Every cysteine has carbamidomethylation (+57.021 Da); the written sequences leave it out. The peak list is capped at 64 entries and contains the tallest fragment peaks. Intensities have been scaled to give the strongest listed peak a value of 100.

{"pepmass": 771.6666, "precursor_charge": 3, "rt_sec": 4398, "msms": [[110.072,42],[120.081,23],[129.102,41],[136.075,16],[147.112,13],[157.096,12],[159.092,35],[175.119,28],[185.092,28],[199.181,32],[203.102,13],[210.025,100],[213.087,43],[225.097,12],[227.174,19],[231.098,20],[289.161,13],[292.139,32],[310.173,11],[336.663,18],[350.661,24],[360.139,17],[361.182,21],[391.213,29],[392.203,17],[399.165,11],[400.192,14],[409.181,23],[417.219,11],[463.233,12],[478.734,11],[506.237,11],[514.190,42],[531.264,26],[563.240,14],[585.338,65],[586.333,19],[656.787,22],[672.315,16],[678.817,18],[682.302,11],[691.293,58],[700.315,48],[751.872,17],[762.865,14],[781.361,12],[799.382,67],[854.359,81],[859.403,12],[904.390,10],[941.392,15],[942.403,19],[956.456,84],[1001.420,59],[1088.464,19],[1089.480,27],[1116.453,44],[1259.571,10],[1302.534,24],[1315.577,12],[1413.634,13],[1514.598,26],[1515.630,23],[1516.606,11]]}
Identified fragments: y1 at 175.119, y2 at 289.161, y3 at 417.219, y4 at 531.264, y5 at 691.293, y6 at 854.359, y7 at 1001.420, y8 at 1116.453, y9 at 1302.534, y11 at 1514.598, y14^2 at 904.390, b2 at 185.092, b4 at 409.181, b5 at 506.237, b7 at 700.315, b7^2 at 350.661, b8 at 799.382, b8^2 at 400.192, b12^2 at 656.787, b7-18 at 682.302, b8-18 at 781.361, a2 at 157.096, int PD at 213.087, int SH at 225.097, int HPG at 292.139, int PDW at 399.165, int PDWD at 514.190, immonium H at 110.072, immonium F at 120.081, immonium Y at 136.075, immonium W at 159.092
Top candidate: SPSHPGHVPDWDFYCNQNR [secure]
Modified residues: only the fixed ones; Monoisotopic mass: 2311.9817 Da; Intensity explained: 54%; Bond coverage: 14 of 18; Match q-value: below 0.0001; Protein match: Phytanoyl-CoA dioxygenase family protein (DPMN_008067, A0A9D4MYI4); Measured neutral mass: 2311.978 Da; Residues the ladder does not order: S1-P2, S3-H4, G6-H7, P9-D10

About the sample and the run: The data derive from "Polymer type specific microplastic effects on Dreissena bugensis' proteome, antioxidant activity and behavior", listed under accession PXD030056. Species sampled: Dreissena rostriformis bugensis. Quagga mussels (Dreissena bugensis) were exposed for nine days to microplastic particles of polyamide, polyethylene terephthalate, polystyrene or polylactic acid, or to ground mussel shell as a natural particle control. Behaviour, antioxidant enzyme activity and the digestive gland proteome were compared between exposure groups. Conditions of this sample: material: digestive gland. The protease here was trypsin. Acquisition instrument: Q Exactive HF-X.